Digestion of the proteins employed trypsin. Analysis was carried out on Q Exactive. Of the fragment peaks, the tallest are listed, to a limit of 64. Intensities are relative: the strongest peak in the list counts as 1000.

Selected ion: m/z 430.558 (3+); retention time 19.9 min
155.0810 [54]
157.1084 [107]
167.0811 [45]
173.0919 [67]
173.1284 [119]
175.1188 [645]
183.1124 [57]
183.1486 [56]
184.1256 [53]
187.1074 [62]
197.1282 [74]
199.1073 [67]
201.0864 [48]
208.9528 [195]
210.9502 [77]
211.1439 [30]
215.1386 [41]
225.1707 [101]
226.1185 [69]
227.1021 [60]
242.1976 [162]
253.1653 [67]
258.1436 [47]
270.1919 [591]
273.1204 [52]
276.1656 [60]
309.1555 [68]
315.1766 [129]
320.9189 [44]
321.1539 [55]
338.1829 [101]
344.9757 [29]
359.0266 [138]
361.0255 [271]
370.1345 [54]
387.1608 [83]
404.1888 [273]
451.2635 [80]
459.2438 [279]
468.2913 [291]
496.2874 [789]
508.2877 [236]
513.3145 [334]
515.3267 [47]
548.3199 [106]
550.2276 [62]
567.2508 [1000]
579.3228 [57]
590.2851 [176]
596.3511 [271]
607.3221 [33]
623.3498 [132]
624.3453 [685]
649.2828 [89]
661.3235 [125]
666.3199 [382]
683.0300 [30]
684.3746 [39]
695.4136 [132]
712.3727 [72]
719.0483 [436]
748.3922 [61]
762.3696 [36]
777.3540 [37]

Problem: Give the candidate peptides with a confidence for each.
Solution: RLPEQVYNDR - 0.99

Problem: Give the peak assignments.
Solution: 175.1188 y1 +R, 404.1888 y3 +ND, 567.2508 y4 +Y, 666.3199 y5 +V, 270.1919 b2 +RL, 184.1256 b3^2+ +P, 496.2874 b4 +E, 624.3453 b5 +Q, 157.1084 y1-H2O, 273.1204 y2-NH3, 387.1608 y3-NH3, 550.2276 y4-NH3, 777.3540 y6-NH3, 253.1653 b2-NH3, 607.3221 b5-NH3, 242.1976 a2, 468.2913 a4, 596.3511 a5, 183.1486 int LP-CO, 199.1073 int PE-CO, 211.1439 int LP, 227.1021 int PE

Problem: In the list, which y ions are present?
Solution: y1, y3, y4 and y5.

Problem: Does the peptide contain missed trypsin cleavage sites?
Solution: Uncut after R1; total 1.

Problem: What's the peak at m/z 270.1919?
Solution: m/z 270.1919 is identified as b2, representing the first 2 residues (RL), charge 1+.